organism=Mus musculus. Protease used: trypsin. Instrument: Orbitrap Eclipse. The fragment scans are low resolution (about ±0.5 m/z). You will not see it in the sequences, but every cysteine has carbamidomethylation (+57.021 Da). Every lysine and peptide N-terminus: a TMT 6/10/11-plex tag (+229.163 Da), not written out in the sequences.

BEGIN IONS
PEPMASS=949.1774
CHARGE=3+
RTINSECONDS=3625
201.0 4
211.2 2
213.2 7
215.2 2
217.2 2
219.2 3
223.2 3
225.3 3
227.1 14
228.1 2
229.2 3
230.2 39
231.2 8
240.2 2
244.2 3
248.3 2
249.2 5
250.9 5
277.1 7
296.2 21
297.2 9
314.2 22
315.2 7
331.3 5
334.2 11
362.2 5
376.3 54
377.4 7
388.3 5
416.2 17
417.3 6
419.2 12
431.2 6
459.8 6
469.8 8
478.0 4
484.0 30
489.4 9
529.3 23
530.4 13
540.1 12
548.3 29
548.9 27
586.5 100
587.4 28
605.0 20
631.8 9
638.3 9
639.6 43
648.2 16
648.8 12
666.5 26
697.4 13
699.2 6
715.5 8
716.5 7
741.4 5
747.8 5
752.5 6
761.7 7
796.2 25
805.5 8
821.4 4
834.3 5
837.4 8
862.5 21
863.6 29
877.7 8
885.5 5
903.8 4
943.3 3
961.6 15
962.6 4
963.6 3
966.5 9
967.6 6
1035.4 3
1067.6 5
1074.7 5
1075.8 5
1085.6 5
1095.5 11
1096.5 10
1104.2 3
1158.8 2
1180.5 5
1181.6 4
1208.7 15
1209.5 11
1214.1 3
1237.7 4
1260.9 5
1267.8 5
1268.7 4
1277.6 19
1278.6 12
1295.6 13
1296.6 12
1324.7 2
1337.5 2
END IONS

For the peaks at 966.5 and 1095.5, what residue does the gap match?
Gap 129.0: glutamate (E), residue mass 129.0.

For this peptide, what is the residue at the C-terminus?
That is lysine (K).

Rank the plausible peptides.
WLHGNEELSPESYLVFEPLK (99%)

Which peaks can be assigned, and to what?
y1 +K: 376.3
y2 +L: 489.4
y3 +P: 586.5
y4 +E: 715.5
y5 +F: 862.5
y6 +V: 961.6
y7 +L: 1074.7
y8 +Y: 1237.7
y9 +S: 1324.7
b1 +W: 416.2
b2 +L: 529.3
b4++ +HG: 362.2
b5 +N: 837.4
b5++: 419.2
b6 +E: 966.5
b6++: 484.0
b7 +E: 1095.5
b7++: 548.3
b8 +L: 1208.7
b8++: 605.0
b9 +S: 1295.6
b9++: 648.8
b9-H2O: 1277.6
b9-H2O++: 639.6
a1: 388.3
a7: 1067.6
y1 13C: 377.4
b1 13C: 417.3
y3 13C: 587.4
y6 13C: 962.6
b6 13C: 967.6
b8 13C: 1209.5
b9 13C: 1296.6